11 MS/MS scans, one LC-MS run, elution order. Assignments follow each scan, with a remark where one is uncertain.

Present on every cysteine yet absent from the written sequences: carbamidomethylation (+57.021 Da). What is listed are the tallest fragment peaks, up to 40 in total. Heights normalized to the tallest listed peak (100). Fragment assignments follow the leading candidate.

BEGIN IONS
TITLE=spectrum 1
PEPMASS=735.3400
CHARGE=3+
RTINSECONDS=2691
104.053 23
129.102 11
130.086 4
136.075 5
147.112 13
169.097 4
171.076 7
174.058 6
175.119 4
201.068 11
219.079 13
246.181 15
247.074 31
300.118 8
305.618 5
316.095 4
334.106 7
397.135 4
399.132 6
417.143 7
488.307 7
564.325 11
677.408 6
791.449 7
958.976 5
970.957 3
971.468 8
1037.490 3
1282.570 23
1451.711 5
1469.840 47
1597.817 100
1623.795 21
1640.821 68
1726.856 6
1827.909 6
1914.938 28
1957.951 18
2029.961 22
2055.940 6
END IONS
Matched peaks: 147.112 y1, 246.181 y2, 488.307 y4, 1640.821 y13, 1957.951 y16, 247.074 b2, 334.106 b3, 129.102 y1-H2O, 130.086 y1-NH3, 1623.795 y13-NH3, 970.957 y16-NH3 2+, 2055.940 y17-NH3, 316.095 b3-H2O, 417.143 b4-H2O, 219.079 a2, 169.097 internal PA, 104.053 imm(M), 136.075 imm(Y)
Match: MDSTEPAYSEK(+43.01)RYDEIVK
ID confidence: outside chance, 35%
Other contenders: none
Observed mass: 2202.998 Da

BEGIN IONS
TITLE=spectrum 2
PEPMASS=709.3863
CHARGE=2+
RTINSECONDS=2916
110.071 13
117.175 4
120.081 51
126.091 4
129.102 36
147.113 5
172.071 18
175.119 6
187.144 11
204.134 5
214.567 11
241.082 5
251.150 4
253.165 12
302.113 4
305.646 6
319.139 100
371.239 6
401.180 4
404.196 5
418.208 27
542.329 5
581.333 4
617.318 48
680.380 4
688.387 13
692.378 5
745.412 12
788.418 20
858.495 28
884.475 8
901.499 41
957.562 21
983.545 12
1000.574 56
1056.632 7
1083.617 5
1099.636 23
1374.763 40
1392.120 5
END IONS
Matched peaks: 147.113 y1, 404.196 y3, 617.318 y5, 788.418 y6, 901.499 y7, 1000.574 y8, 1099.636 y9, 172.071 b2, 319.139 b3, 418.208 b4, 129.102 y1-H2O, 884.475 y7-NH3, 983.545 y8-NH3, 302.113 b3-NH3, 401.180 b4-NH3, 120.081 imm(F)
Match: NGFVVLK(+43.01)GRPCK
ID confidence: probable, 90%
Other contenders: none
Monoisotopic mass: 1416.7660 Da; Observed mass: 1416.758 Da

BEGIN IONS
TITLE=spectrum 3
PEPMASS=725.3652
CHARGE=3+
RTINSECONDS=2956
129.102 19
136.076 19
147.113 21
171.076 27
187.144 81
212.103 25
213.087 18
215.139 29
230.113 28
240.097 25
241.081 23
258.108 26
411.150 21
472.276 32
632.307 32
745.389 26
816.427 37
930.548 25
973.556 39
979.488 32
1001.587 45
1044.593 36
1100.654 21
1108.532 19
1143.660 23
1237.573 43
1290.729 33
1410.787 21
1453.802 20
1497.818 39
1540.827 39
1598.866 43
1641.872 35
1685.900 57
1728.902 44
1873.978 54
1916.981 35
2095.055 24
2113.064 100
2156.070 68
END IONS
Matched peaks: 147.113 y1, 973.556 y8, 1044.593 y9, 1143.660 y10, 1290.729 y11, 1453.802 y12, 1540.827 y13, 1641.872 y14, 1728.902 y15, 1916.981 y17, 258.108 b2, 129.102 y1-H2O, 240.097 b2-H2O, 241.081 b2-NH3, 230.113 a2, 136.076 imm(Y)
Match: QESTSTSYFVAPRPK(+43.01)FSAK
ID confidence: probable, 85%
Other contenders: none
Monoisotopic mass: 2173.0804 Da; Observed mass: 2173.074 Da

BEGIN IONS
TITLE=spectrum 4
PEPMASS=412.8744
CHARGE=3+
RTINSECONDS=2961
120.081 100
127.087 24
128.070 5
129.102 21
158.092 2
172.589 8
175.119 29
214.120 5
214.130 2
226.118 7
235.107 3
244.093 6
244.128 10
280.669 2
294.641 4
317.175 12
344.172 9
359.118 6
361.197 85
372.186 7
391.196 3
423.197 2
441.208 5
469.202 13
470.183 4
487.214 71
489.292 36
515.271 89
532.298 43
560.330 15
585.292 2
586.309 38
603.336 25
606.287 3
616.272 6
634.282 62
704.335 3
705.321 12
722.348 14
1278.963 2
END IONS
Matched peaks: 175.119 y1, 361.197 y2, 244.128 b2, 372.186 b4, 487.214 b5, 634.282 b6, 705.321 b7, 158.092 y1-NH3, 344.172 y2-NH3, 172.589 y2-NH3 2+, 226.118 b2-H2O, 469.202 b5-H2O, 470.183 b5-NH3, 235.107 b5-H2O 2+, 616.272 b6-H2O, 606.287 a6, 244.093 internal DGA, 359.118 internal DGAD, 120.081 imm(F)
Match: KDGADFAK(+42.01)WR with an M+1 precursor
ID confidence: uncertain, 55%
Other contenders: none
Observed mass: 1235.601 Da (M+1 peak)

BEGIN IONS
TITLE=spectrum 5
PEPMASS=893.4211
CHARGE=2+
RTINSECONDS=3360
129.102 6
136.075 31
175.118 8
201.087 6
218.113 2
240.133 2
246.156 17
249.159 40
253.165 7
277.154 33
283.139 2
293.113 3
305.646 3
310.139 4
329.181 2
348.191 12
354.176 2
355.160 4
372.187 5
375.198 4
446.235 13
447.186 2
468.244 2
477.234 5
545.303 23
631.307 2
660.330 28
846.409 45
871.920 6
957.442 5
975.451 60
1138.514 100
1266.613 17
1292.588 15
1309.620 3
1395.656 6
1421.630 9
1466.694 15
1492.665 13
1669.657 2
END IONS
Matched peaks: 175.118 y1, 246.156 y2, 375.198 y3, 446.235 y4, 545.303 y5, 660.330 y6, 846.409 y7, 975.451 y8, 1138.514 y9, 277.154 b2, 348.191 b3, 477.234 b4, 957.442 y8-H2O, 249.159 a2, 201.087 internal AE, 293.113 internal YE, 136.075 imm(Y)
Match: YLAEK(+42.01)YEWDVAEAR with an M+1 precursor
ID confidence: secure, 99%
Other contenders: none
Monoisotopic mass: 1783.8417 Da; Observed mass: 1784.828 Da (M+1 peak)

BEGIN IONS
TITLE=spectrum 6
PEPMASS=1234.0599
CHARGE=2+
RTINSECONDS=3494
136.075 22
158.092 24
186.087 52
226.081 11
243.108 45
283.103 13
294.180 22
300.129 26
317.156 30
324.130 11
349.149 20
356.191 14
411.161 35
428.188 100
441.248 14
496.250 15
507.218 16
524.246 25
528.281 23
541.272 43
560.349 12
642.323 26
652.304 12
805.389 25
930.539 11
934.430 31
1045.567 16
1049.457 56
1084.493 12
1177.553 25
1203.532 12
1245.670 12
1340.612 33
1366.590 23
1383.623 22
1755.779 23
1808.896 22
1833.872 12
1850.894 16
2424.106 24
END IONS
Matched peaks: 294.180 y2, 441.248 y3, 528.281 y4, 642.323 y5, 805.389 y6, 934.430 y7, 1049.457 y8, 186.087 b2, 300.129 b3, 428.188 b4, 541.272 b5, 1084.493 b10, 283.103 b3-NH3, 411.161 b4-NH3, 524.246 b5-NH3, 652.304 b6-NH3, 158.092 a2, 243.108 internal NQ, 349.149 internal NSF, 356.191 internal NQI, 136.075 imm(Y)
Match: NANQIQSDNVYK(+42.01)DEYNSFFK with an M+1 precursor
ID confidence: probable, 95%
Other contenders: none
Monoisotopic mass: 2465.1135 Da; Observed mass: 2466.105 Da (M+1 peak)

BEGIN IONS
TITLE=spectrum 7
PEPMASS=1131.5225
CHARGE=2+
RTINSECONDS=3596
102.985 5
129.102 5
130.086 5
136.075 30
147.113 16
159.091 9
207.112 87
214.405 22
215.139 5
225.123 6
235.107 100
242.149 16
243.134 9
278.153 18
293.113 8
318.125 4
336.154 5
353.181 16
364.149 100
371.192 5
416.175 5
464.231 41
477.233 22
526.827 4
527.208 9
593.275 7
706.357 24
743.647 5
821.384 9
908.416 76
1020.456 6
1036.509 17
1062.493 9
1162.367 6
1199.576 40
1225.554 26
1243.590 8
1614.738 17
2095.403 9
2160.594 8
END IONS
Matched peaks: 147.113 y1, 278.153 y2, 464.231 y3, 593.275 y4, 706.357 y5, 821.384 y6, 908.416 y7, 235.107 b2, 364.149 b3, 477.233 b4, 1020.456 b9, 129.102 y1-H2O, 130.086 y1-NH3, 207.112 a2, 336.154 a3, 215.139 internal EL-CO, 225.123 internal EL-H2O, 242.149 internal LQ, 243.134 internal EL, 293.113 internal YE, 318.125 internal WM, 353.181 internal ELQ-H2O, 371.192 internal ELQ, 416.175 internal SDNV, 136.075 imm(Y), 159.091 imm(W)
Match: AYELQSDNVYK(+42.01)SDLEWMK with an M+1 precursor
ID confidence: secure, 99%
Other contenders: none
Monoisotopic mass: 2260.0358 Da; Observed mass: 2261.030 Da (M+1 peak)

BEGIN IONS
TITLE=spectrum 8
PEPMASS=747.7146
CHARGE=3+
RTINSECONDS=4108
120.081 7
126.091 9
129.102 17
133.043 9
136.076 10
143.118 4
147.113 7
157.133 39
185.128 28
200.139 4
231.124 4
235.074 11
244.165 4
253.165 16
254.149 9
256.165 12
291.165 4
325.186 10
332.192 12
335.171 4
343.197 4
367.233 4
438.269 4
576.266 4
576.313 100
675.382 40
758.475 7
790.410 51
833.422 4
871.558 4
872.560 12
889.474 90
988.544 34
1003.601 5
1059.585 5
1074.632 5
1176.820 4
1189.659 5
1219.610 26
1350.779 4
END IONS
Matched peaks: 147.113 y1, 332.192 y4, 576.313 y6, 675.382 y7, 790.410 y8, 889.474 y9, 988.544 y10, 1059.585 y11, 1219.610 y12, 185.128 b2, 256.165 b3, 343.197 b4, 129.102 y1-H2O, 200.139 y2-H2O, 325.186 b4-H2O, 438.269 b5-H2O, 833.422 b8-H2O, 157.133 a2, 120.081 imm(F), 126.091 imm(K(ac)-NH3), 133.043 imm(C(cam)), 136.076 imm(Y), 143.118 imm(K(ac))
Match: ALASLMTYK(+42.01)CAVVDVPFGGAK with an M+1 precursor
ID confidence: secure, 99%
Other contenders: none
Monoisotopic mass: 2239.1381 Da; Observed mass: 2240.122 Da (M+1 peak)

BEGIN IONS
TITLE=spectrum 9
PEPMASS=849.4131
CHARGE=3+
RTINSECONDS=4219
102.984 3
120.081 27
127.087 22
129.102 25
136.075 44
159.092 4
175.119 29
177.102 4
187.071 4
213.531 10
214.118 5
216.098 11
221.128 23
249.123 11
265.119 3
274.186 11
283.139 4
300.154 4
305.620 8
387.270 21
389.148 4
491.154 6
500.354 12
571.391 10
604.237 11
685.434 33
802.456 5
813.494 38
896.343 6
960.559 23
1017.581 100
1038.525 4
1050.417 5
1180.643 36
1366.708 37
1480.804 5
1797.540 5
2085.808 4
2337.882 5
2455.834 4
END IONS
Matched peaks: 175.119 y1, 274.186 y2, 387.270 y3, 500.354 y4, 571.391 y5, 685.434 y6, 813.494 y7, 960.559 y8, 1017.581 y9, 1180.643 y10, 1366.708 y12, 216.098 b2, 491.154 b4, 604.237 b5, 896.343 b7, 187.071 internal GE, 300.154 internal EK(+42.01), 389.148 internal CDL, 120.081 imm(F), 136.075 imm(Y)
Match: TNCDLYEK(+42.01)LGEYGFQNAILVR with an M+1 precursor
ID confidence: secure, 99%
Other contenders: none
Monoisotopic mass: 2544.2319 Da; Observed mass: 2545.217 Da (M+1 peak)

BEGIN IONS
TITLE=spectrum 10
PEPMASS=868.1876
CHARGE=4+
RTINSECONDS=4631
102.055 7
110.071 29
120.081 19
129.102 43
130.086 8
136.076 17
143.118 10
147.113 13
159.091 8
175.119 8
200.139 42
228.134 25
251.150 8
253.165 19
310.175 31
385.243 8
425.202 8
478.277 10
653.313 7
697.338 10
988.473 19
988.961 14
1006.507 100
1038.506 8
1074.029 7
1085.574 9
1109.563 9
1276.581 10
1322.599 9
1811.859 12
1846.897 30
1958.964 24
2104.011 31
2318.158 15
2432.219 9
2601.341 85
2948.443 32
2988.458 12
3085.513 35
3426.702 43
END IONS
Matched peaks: 147.113 y1, 310.175 y2, 425.202 y3, 1006.507 y8, 228.134 b2, 478.277 b4, 1846.897 b17, 129.102 y1-H2O, 130.086 y1-NH3, 200.139 a2, 251.150 internal IH, 697.338 internal PEELID, 102.055 imm(E), 110.071 imm(H), 120.081 imm(F), 136.076 imm(Y), 143.118 imm(K(ac)), 159.091 imm(W)
Match: NIIHGSDSVESAEKEIHLWFK(+42.01)PEELIDYK with an M+1 precursor
ID confidence: uncertain, 55%
Other contenders: NIIHGSDSVESAEK(+42.01)EIHLWFKPEELIDYK with an M+1 precursor, outside chance, 35%
Observed mass: 3468.721 Da (M+1 peak)

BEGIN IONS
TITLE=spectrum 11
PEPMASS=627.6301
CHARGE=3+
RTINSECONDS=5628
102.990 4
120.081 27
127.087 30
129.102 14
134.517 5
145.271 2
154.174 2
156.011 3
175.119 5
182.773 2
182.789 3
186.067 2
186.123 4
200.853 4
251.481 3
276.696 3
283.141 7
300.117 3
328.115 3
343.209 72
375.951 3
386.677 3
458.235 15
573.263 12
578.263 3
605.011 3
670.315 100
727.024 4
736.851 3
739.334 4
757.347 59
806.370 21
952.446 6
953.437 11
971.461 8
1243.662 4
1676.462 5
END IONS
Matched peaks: 175.119 y1, 343.209 y3, 458.235 y4, 573.263 y5, 670.315 y6, 757.347 y7, 806.370 b7, 953.437 b8, 739.334 y7-H2O, 283.141 b3-NH3, 186.123 internal GK, 300.117 internal SPD, 328.115 internal PDD, 120.081 imm(F)
Match: NGKYDLDFK(+42.01)SPDDPAR with an M+1 precursor
ID confidence: secure, 99%
Other contenders: none
Monoisotopic mass: 1878.8748 Da; Observed mass: 1879.868 Da (M+1 peak)

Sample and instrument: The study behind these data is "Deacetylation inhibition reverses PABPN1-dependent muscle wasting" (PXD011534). Origin (species): Mus musculus. Sample conditions: genotype: PABPN1 knockdown (shRNA); extract: acetyl-lysine peptide enrichment. Digested with trypsin. Run on Q Exactive.